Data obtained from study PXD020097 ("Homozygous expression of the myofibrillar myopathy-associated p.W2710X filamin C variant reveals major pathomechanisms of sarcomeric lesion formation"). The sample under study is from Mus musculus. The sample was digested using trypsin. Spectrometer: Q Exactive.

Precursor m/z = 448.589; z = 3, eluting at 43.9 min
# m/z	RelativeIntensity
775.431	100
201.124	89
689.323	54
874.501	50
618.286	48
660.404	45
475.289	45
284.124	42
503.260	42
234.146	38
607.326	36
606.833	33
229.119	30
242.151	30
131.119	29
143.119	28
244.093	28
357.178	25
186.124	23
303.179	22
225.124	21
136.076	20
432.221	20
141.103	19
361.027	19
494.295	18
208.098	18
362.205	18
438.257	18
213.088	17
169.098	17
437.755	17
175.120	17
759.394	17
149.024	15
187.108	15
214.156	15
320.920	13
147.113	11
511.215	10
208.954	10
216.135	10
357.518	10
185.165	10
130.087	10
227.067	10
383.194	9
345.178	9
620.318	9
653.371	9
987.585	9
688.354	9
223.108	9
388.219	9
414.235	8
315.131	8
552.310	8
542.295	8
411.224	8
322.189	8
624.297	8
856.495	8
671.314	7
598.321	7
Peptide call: LQDLVDK[+57.0215]LQSK
Confidence in the match: probable, 90%
PTMs: carbamidomethylation on K7
Chemical formula: C58H102N16O20
Theoretical neutral mass: 1342.7456 Da
Explained intensity: 53%
Bonds covered: 9 of 10
From protein: Myosin-1 (Myh1, Q5SX40)
Taxon: Mus musculus
Measured neutral mass: 1342.745 Da
Peak annotations: 130.087 y1-NH3+, 147.113 y1+, 201.124 internal-DL-CO, 214.156 a2+, 216.135 y2-H2O+, 225.124 b2-NH3+, 229.119 internal-DL, 234.146 y2+, 242.151 b2+, 244.093 internal-QD, 345.178 y3-NH3+, 357.178 b3+, 362.205 y3+, 388.219 y6++, 414.235 internal-DK[+57.0215]L, 437.755 y7++, 438.257 y7++ M+1, 475.289 y4+, 494.295 y8++, 542.295 internal-DK[+57.0215]LQ, 606.833 y10-H2O++, 607.326 y10-NH3++, 660.404 y5+, 775.431 y6+, 856.495 y7-H2O+, 874.501 y7+, 987.585 y8+